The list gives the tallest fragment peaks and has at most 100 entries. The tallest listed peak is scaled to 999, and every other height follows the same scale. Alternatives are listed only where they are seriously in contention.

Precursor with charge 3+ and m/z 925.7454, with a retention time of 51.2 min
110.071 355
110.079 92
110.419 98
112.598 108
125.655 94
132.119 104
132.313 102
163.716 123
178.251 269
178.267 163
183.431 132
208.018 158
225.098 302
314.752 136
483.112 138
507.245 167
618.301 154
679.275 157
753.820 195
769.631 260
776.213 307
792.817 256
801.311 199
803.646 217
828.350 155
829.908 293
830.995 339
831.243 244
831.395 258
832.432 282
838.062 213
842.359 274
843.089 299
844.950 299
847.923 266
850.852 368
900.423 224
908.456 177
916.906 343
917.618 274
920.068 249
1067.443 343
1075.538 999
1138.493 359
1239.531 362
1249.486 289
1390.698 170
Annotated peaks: 1075.54 is y11, 225.10 is b2 +HS, 1249.49 is b11, 801.31 is b14^2+ +HTN, 850.85 is b15^2+ +V, 920.07 is precursor-NH3^3+, 110.07 is immonium H
Proposed peptides:
  HSDSYSNNETNHTNVPISSTGGTNNK (60%)
Observed mass: 2774.214 Da

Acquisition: The sample was digested using trypsin. Fragmentation mode: HCD.